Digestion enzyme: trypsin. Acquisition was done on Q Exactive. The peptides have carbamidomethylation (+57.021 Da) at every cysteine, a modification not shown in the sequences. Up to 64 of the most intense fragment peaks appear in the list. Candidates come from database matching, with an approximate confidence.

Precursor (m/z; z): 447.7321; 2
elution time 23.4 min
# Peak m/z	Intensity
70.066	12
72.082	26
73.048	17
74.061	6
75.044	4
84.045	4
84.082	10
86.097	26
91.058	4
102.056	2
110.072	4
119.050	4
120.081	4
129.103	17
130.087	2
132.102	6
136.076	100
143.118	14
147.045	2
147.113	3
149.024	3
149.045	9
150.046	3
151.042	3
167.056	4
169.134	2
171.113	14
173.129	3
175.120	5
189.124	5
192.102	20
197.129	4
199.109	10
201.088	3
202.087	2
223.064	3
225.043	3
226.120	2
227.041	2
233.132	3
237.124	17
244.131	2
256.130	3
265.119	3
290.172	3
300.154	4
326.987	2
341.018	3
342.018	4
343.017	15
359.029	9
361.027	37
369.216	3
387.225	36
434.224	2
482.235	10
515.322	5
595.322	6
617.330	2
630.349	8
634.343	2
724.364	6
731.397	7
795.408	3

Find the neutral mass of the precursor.
893.450 Da, i.e. (m/z − 1.00728) × 2.

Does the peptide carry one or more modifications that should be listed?
No modification to report.

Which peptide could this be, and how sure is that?
YTDKPTGL [0.99]

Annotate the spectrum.
| m/z | ion |
|---|---|
| 132.102 | y1 |
| 189.124 | y2 |
| 290.172 | y3 |
| 387.225 | y4 |
| 515.322 | y5 |
| 630.349 | y6 |
| 731.397 | y7 |
| 265.119 | b2 |
| 171.113 | y2-H2O |
| 369.216 | y4-H2O |
| 237.124 | a2 |
| 199.109 | int(PT) |
| 244.131 | int(DK) |
| 256.130 | int(PTG) |
| 70.066 | imm(P) |
| 74.061 | imm(T) |
| 84.082 | imm(K-NH3) |
| 86.097 | imm(L/I) |
| 136.076 | imm(Y) |